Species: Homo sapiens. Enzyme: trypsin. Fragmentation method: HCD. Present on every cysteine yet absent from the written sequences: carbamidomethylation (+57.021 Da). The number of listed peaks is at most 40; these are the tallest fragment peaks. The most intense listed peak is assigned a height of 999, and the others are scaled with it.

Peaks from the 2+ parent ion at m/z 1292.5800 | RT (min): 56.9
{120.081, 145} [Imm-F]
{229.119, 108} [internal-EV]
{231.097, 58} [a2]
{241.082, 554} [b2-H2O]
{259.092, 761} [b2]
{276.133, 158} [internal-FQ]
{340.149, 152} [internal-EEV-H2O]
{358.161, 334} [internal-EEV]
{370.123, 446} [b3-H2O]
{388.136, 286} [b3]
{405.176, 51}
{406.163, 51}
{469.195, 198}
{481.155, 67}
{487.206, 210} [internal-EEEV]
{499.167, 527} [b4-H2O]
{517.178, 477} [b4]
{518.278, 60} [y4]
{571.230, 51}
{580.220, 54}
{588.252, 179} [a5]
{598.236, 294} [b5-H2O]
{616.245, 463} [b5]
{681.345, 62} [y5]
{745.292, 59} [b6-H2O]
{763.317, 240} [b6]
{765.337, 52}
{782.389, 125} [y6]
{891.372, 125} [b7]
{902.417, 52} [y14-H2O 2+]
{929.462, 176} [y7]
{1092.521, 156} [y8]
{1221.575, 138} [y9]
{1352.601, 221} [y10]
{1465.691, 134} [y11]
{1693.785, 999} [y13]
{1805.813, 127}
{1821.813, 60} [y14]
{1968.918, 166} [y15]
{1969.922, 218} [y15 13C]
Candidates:
1. EEEEVFQPMLMEYFTYEELK [99%]
Modified residues: none
Calculated monoisotopic mass: 2583.1437 Da
Precursor mass error: +0.7 ppm
Explained intensity: 93%
Cleavages seen: 14 of 19
Organism: Homo sapiens
Precursor neutral mass: 2583.145 Da
Order taken from the database: P8-M9, E17-K20